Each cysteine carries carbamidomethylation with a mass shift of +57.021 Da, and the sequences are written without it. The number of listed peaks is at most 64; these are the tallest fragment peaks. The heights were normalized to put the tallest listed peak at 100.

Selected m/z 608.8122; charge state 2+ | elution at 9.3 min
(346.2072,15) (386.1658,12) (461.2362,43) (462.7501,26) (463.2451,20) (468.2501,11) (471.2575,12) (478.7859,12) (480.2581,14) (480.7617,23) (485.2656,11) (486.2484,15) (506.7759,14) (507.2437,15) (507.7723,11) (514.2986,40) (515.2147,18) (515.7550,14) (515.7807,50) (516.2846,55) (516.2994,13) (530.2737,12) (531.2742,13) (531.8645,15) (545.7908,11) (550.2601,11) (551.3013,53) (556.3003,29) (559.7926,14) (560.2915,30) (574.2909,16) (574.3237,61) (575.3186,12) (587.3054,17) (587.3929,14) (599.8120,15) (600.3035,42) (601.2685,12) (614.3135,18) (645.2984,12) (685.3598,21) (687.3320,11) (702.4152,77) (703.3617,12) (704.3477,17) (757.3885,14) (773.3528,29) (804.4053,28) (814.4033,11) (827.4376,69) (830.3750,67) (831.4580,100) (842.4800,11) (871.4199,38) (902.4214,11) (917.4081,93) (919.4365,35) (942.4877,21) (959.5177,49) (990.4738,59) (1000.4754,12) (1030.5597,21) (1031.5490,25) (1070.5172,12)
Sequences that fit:
- DAAQEKLDQAK - secure
Modified residues: none; Elemental formula: C50H85N15O20; Share of listed intensity explained: 44%; Backbone bonds with an ion: 9 of 10
Ions assigned:
(346.2072,15)[y3] (386.1658,12)[b4] (461.2362,43)[y4] (462.7501,26)[?] (463.2451,20)[?] (468.2501,11)[?] (471.2575,12)[y8-H2O++] (478.7859,12)[?] (480.2581,14)[y8++] (480.7617,23)[?] (485.2656,11)[?] (486.2484,15)[?] (506.7759,14)[y9-H2O++] (507.2437,15)[?] (507.7723,11)[?] (514.2986,40)[?] (515.2147,18)[b5] (515.7550,14)[?] (515.7807,50)[y9++] (516.2846,55)[y9++ M+1] (516.2994,13)[?] (530.2737,12)[?] (531.2742,13)[?] (531.8645,15)[?] (545.7908,11)[?] (550.2601,11)[?] (551.3013,53)[y10++] (556.3003,29)[y5-H2O] (559.7926,14)[?] (560.2915,30)[?] (574.2909,16)[?] (574.3237,61)[y5] (575.3186,12)[?] (587.3054,17)[?] (587.3929,14)[?] (599.8120,15)[prec-H2O++] (600.3035,42)[prec-NH3++] (601.2685,12)[?] (614.3135,18)[?] (645.2984,12)[?] (685.3598,21)[?] (687.3320,11)[?] (702.4152,77)[y6] (703.3617,12)[?] (704.3477,17)[?] (757.3885,14)[?] (773.3528,29)[?] (804.4053,28)[?] (814.4033,11)[?] (827.4376,69)[?] (830.3750,67)[?] (831.4580,100)[y7] (842.4800,11)[?] (871.4199,38)[b8] (902.4214,11)[?] (917.4081,93)[?] (919.4365,35)[?] (942.4877,21)[y8-NH3] (959.5177,49)[y8] (990.4738,59)[?] (1000.4754,12)[?] (1030.5597,21)[y9] (1031.5490,25)[?] (1070.5172,12)[b10]

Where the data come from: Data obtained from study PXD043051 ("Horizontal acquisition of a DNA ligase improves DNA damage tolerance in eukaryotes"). The sample is from Adineta vaga. Recorded for this sample: material: whole animal soluble protein extract. Protein digestion was performed with trypsin. Data acquired on timsTOF Pro.